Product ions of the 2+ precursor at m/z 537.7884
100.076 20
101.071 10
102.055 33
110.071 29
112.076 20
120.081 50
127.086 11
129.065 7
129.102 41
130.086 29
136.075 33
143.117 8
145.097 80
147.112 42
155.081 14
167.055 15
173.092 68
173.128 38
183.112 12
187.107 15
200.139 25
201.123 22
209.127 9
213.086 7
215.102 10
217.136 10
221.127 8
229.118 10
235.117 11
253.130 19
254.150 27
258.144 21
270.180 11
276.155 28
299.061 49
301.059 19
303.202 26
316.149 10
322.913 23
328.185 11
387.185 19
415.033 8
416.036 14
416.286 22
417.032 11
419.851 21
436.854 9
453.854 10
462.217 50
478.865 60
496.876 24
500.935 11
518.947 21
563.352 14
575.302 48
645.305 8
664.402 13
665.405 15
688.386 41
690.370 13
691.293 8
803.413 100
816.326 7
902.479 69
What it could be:
* ATVN(deam)LLGEEK [confident, 99%]
Chemical formula: C46H79N11O18; Calculated monoisotopic mass: 1073.5605 Da; Cleavages seen: 7 of 9; Organism: Homo sapiens; Neutral mass: 1073.562 Da
Fragment matches: 147.112 [y1] | 276.155 [y2] | 462.217 [y4] | 575.302 [y5] | 688.386 [y6] | 803.413 [y7] | 902.479 [y8] | 173.092 [b2] | 387.185 [b4] | 129.102 [y1-H2O] | 130.086 [y1-NH3] | 258.144 [y2-H2O] | 155.081 [b2-H2O] | 254.150 [b3-H2O] | 145.097 [a2] | 173.128 [internal TV-CO] | 183.112 [internal TV-H2O] | 187.107 [internal VN(deam)-CO] | 201.123 [internal TV] | 215.102 [internal VN(deam)] | 229.118 [internal N(deam)L] | 316.149 [internal TVN(deam)] | 328.185 [internal VN(deam)L] | 102.055 [imm. E]

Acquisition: Source organism: Homo sapiens. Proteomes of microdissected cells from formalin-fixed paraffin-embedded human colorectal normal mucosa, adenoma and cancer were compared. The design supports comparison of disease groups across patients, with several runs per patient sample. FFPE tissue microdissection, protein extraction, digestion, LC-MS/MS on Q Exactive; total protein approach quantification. Experimental condition: material: colorectal tissue, microdissected cells (FFPE); clinical group: normal mucosa. The proteins underwent trypsin digestion. These are HCD spectra.